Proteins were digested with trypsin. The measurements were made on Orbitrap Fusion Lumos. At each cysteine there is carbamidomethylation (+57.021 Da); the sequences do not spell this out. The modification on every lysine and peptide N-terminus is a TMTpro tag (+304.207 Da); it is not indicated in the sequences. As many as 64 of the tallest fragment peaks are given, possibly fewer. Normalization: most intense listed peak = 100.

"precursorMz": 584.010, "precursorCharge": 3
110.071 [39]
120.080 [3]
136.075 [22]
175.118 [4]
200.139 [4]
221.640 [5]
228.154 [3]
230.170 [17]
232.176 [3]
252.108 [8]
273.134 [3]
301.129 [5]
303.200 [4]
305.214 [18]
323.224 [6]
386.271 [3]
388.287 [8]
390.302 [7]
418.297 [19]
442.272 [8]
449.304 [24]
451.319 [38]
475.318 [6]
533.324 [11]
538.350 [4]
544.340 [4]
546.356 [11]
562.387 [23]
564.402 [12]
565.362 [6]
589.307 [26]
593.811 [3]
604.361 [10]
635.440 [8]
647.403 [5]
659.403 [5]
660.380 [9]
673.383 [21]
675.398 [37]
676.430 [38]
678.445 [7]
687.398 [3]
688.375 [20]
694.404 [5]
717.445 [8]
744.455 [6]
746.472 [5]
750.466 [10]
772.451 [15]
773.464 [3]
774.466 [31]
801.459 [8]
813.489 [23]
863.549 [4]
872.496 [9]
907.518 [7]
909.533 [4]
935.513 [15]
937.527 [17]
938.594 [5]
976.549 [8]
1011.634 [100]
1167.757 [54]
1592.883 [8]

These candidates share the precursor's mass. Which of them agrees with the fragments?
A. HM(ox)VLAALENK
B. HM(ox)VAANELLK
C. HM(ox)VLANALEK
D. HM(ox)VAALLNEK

The answer is A.

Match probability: 99%
Fragment ions: 110.071: H immonium, 221.640: b1^2+, 305.214: intact tag, 442.272: b1, 451.319: y1, 565.362: y2, 589.307: b2, 660.380: a3, 688.375: b3, 694.404: y3, 773.464: a4, 801.459: b4, 872.496: b5